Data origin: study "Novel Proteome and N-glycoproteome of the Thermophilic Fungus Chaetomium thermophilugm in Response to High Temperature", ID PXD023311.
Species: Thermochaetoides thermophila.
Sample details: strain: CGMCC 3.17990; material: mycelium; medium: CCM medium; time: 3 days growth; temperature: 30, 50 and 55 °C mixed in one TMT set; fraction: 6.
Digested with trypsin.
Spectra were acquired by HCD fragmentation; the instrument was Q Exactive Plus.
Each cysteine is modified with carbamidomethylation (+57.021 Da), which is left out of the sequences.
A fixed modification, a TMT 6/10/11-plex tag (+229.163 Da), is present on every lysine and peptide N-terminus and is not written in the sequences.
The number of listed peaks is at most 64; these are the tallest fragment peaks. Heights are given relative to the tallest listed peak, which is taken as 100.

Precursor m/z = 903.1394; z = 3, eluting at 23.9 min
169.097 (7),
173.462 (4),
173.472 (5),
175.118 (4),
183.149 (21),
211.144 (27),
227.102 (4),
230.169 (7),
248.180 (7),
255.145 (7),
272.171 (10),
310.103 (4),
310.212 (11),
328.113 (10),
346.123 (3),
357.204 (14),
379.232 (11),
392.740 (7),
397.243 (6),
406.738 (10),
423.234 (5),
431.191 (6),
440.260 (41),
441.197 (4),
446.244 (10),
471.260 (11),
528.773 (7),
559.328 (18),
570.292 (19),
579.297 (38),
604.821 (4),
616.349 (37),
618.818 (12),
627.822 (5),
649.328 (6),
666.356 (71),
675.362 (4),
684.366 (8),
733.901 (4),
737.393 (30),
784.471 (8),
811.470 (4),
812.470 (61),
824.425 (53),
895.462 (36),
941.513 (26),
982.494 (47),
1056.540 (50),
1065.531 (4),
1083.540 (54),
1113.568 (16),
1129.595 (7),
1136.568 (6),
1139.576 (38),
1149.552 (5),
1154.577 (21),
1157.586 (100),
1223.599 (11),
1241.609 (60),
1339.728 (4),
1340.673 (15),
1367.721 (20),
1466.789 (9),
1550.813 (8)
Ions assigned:
175.118,y1
272.171,y2
440.260,y4
666.356,y6
737.393,y7
824.425,y8
895.462,y9
982.494,y10
1083.540,y11
1154.577,y12
1241.609,y13
1340.673,y14
1550.813,y16
446.244,b2
559.328,b3
616.349,b4
812.470,b6
941.513,b7
1056.540,b8
1157.586,b9
1367.721,b11
1466.789,b12
255.145,y2-NH3
423.234,y4-NH3
649.328,y6-NH3
1065.531,y11-H2O
1136.568,y12-H2O
1223.599,y13-H2O
1139.576,b9-H2O
784.471,a6
1129.595,a9
1339.728,a11
169.097,internal-AP
183.149,internal-PL-CO
211.144,internal-PL
227.102,internal-PE
310.212,internal-PLV
328.113,internal-EDT-H2O
346.123,internal-EDT
397.243,internal-PLVS
441.197,internal-PVED
230.169,intact tag
Peptide matches: {"SELGPVEDTPLVSATSASAPEPAPR": 0.99}
Elemental formula: C114[13C]4H192N29[15N]O42; Theoretical neutral mass: 2706.3915 Da; Explained intensity: 83%; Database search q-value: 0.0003; Protein match: Coatomer subunit delta (CTHT_0026330, G0S6I4); Order taken from the database: S1-E2, P5-V6, P10-L11, P20-E21, P22-A23